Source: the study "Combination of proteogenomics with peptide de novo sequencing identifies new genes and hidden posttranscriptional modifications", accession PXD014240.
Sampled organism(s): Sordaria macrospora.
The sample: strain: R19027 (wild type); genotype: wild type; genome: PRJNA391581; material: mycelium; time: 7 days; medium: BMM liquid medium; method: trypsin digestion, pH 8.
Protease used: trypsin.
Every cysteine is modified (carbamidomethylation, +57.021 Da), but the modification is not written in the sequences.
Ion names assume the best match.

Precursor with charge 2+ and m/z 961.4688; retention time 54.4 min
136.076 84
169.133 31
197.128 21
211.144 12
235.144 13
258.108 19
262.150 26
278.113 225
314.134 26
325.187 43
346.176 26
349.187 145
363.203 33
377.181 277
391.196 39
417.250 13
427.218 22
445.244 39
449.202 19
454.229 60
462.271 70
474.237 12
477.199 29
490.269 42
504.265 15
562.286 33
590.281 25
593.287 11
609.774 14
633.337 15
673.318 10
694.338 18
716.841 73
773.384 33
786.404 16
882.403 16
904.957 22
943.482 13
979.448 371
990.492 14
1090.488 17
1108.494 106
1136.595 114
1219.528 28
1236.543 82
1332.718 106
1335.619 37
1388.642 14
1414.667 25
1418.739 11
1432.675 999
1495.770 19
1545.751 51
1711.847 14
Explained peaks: y2+ = 262.150, y3+ = 391.196, y5+ = 593.287, y6+ = 694.338, y8+ = 882.403, y9+ = 979.448, y10+ = 1108.494, y11+ = 1236.543, y12+ = 1335.619, y13+ = 1432.675, y13++ = 716.841, y14+ = 1545.751, y14++ = 773.384, b3+ = 278.113, b4+ = 377.181, b5+ = 490.269, b9+ = 943.482, y4-H2O+ = 474.237, y10-H2O+ = 1090.488, y11-NH3+ = 1219.528, y11-H2O++ = 609.774, y13-H2O+ = 1414.667, a4+ = 349.187, a5+ = 462.271, PV-CO internal = 169.133, PV internal = 197.128, QE internal = 258.108, PVQ internal = 325.187, PVQE internal = 454.229, Imm-Y = 136.076
Candidates, best first:
1. GGYVIPVQEPGMTTTESR [99%]
Elemental formula: C82H132N22O29S | Calculated monoisotopic mass: 1920.9251 Da | Backbone bonds with an ion: 12 of 17 | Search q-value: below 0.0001 | Species: Sordaria macrospora | Measured neutral mass: 1920.923 Da
Apparently also in the isolation window: IPTDYPVPGEHLVIEDK, charge 2, m/z 961.51; its peaks: b2+ = 211.144, b4+ = 427.218, y4+ = 504.265, b5+ = 590.281, b7+ = 786.404, y10+ = 1136.595, y12+ = 1332.718, b13+ = 1418.739, y13+ = 1495.770, y15+ = 1711.847